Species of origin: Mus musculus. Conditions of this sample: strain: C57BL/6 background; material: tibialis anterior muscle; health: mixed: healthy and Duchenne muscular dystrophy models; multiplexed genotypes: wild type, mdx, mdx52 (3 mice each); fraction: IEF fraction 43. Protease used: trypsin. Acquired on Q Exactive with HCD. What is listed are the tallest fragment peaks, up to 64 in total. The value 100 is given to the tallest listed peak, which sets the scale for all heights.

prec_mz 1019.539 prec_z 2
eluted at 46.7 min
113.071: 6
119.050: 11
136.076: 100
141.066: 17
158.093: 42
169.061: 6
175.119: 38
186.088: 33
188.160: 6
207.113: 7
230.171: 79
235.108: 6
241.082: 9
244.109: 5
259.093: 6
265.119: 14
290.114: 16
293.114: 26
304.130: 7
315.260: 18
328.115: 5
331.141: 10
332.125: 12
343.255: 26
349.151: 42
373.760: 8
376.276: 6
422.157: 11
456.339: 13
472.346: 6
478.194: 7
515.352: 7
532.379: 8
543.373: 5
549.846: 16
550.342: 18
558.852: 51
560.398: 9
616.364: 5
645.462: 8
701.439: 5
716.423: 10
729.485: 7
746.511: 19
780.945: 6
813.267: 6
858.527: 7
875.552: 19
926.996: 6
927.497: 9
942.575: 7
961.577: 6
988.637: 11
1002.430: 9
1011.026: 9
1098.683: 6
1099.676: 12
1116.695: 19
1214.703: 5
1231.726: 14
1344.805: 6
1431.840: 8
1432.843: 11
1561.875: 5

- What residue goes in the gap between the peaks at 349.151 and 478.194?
  The match is glutamate (E): gap 129.043, residue mass 129.043.

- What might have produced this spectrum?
  * NAYEESLDQLETLK(+229.16)R	very strong

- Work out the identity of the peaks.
  175.119: y1
532.379: y2
645.462: y3
746.511: y4
875.552: y5
988.637: y6
1116.695: y7
558.852: y7²⁺
1231.726: y8
616.364: y8²⁺
1344.805: y9
1431.840: y10
716.423: y10²⁺
780.945: y11²⁺
926.996: y13²⁺
186.088: b2
349.151: b3
478.194: b4
515.352: y2-NH3
729.485: y4-NH3
858.527: y5-NH3
1098.683: y7-H2O
1099.676: y7-NH3
549.846: y7-H2O²⁺
550.342: y7-NH3²⁺
1214.703: y8-NH3
169.061: b2-NH3
331.141: b3-H2O
332.125: b3-NH3
158.093: a2
1011.026: p-NH3²⁺
207.113: int. AY-CO
235.108: int. AY
241.082: int. EE-H2O
259.093: int. EE
265.119: int. YE-CO
293.114: int. YE
422.157: int. YEE
701.439: int. ETLK(+229.16)
136.076: Imm-Y
230.171: intact tag
927.497: y13²⁺ iso1
1432.843: y10 iso1

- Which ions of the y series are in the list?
  y1, y2, y3, y4, y5, y6, y7, y8, y9, y10, y11 and y13.